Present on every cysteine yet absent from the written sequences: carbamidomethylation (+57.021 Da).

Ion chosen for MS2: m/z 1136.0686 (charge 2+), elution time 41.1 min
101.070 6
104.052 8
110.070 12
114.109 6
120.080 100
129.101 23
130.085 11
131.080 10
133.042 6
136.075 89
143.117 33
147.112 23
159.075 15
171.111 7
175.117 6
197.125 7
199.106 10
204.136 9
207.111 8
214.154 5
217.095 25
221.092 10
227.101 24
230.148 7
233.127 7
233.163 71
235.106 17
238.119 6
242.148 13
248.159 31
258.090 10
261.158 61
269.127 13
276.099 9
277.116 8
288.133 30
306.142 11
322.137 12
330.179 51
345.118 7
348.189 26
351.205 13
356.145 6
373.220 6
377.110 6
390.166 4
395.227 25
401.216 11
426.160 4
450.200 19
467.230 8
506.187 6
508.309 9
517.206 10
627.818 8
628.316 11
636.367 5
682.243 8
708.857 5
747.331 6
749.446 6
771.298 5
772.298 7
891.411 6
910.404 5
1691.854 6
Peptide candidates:
1. AVYM[Oxidation]ALFSAYPEYIQLFTK, probability 0.90
Molecular formula: C110H159N21O29S
Calculated mass: 2270.1333 Da
Precursor mass error: -4.7 ppm
Share of listed intensity explained: 49%
Backbone bonds with an ion: 7 of 18
From protein: Myoglobin (CSKR_112293, Q8T6J8)
Protein's organism: Clonorchis sinensis
Neutral mass: 2270.123 Da
Order not fixed by the main ion series: A1-V2, Y3-Y13
Annotated peaks: 101.070 [imm(Q)], 104.052 [imm(M)], 120.080 [imm(F)], 129.101 [y1-H2O], 130.085 [y1-NH3], 136.075 [imm(Y)], 143.117 [a2], 147.112 [y1], 171.111 [b2], 230.148 [y2-H2O], 248.159 [y2], 288.133 [int(FSA-H2O)], 306.142 [int(FSA)], 322.137 [int(SAY)], 330.179 [int(LFS-H2O)], 348.189 [int(LFS)], 390.166 [int(YPE)], 395.227 [y3], 508.309 [y4], 636.367 [y5], 749.446 [y6]

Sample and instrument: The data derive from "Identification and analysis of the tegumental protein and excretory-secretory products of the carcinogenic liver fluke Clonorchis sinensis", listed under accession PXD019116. The study covers Rattus norvegicus and Clonorchis sinensis. Experimental condition: time: adult stage. Proteolytic enzyme: trypsin. The experiment used LTQ Orbitrap Elite as its mass spectrometer.